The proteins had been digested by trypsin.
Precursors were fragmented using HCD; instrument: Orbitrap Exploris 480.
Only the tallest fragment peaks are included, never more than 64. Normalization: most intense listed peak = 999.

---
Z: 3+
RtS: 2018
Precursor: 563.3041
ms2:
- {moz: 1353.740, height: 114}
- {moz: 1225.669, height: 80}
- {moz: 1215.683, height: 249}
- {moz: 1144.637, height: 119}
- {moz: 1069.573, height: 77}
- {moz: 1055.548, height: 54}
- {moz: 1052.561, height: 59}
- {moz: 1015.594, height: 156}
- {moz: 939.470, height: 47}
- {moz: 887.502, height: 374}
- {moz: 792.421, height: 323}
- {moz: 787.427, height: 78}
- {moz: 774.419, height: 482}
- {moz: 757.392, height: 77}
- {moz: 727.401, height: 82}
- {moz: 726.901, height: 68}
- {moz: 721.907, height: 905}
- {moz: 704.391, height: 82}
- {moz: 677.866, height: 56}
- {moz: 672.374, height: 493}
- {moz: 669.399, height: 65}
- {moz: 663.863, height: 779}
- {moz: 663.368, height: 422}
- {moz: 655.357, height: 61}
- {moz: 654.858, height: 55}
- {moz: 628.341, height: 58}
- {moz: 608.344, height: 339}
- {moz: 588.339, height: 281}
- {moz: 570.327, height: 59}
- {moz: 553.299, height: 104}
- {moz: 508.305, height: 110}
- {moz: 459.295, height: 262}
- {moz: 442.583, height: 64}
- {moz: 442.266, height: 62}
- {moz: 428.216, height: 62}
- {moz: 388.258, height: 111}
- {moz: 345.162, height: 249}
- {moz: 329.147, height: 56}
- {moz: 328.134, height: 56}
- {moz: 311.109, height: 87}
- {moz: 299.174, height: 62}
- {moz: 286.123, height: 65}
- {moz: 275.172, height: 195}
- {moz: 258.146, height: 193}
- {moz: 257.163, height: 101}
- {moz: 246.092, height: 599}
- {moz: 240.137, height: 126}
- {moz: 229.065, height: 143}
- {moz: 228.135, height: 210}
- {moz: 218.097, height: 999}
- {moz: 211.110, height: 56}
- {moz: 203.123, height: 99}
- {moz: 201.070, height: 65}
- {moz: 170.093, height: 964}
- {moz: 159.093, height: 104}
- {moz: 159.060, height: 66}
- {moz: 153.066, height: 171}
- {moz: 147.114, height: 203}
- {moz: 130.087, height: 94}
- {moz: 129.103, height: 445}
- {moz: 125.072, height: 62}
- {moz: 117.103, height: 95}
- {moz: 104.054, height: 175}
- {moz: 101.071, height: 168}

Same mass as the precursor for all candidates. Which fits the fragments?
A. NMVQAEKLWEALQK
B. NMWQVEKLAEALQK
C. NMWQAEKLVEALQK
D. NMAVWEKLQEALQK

Select A (NMVQAEKLWEALQK).

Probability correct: 99%
Ion assignments:
ion	m/z
y1+	147.114
y2+	275.172
y3+	388.258
y4+	459.295
y5+	588.339
y6+	774.419
y7+	887.502
y8+	1015.594
y8++	508.305
y9+	1144.637
y10+	1215.683
y10++	608.344
y11++	672.374
y12++	721.907
y13++	787.427
b2+	246.092
b3+	345.162
y1-H2O+	129.103
y1-NH3+	130.087
y2-H2O+	257.163
y2-NH3+	258.146
y4-NH3+	442.266
y5-H2O+	570.327
y6-NH3+	757.392
y11-H2O++	663.368
y11-NH3++	663.863
b2-NH3+	229.065
b3-NH3+	328.134
a2+	218.097
internal VQ	228.135
internal VQA	299.174
internal QAE	329.147
internal VQAE	428.216
Imm-Q	101.071
Imm-M	104.054
Imm-W	159.093